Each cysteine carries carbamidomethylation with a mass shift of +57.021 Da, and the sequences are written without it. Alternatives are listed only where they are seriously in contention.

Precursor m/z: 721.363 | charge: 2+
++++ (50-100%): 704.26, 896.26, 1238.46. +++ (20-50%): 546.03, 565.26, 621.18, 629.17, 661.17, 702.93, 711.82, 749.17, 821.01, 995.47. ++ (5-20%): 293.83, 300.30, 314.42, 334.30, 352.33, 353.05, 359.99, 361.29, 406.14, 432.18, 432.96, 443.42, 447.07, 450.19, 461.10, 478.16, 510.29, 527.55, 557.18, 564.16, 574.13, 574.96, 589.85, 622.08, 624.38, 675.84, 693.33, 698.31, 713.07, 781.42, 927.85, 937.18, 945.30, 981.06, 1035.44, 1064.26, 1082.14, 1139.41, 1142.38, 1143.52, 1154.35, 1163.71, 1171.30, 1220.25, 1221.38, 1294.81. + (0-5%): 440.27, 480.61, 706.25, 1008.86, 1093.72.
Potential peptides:
* LADFVFQCTGVGK - 99%
Mods: only the fixed ones
Elemental formula: C65H100N16O19S
Monoisotopic mass: 1440.7071 Da
Explained intensity: 43%
Source protein: Alcohol dehydrogenase zinc-binding domain protein (Amuc_2116, B2UPP7)
Protein positions: 253-265
Taxon: Akkermansia muciniphila
Residues whose order the peaks leave open: L1-A2, G12-K13
Peak assignments: 359.99 -> y4 | 447.07 -> b4 | 461.10 -> y5 | 546.03 -> b5 | 621.18 -> y6 | 622.08 -> y6 isotope | 629.17 -> y11^2 | 693.33 -> b6 | 749.17 -> y7 | 896.26 -> y8 | 995.47 -> y9 | 1064.26 -> b9-H2O | 1139.41 -> b10 | 1142.38 -> y10 | 1143.52 -> y10 isotope | 1238.46 -> b11

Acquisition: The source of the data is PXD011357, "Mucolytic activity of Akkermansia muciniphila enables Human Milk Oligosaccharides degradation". Sample: Akkermansia muciniphila ATCC BAA-835. Protease for the digest: trypsin. Note that the data were acquired on LTQ Orbitrap with CID fragmentation. Fragment masses are of low resolution, good to about 0.5 m/z.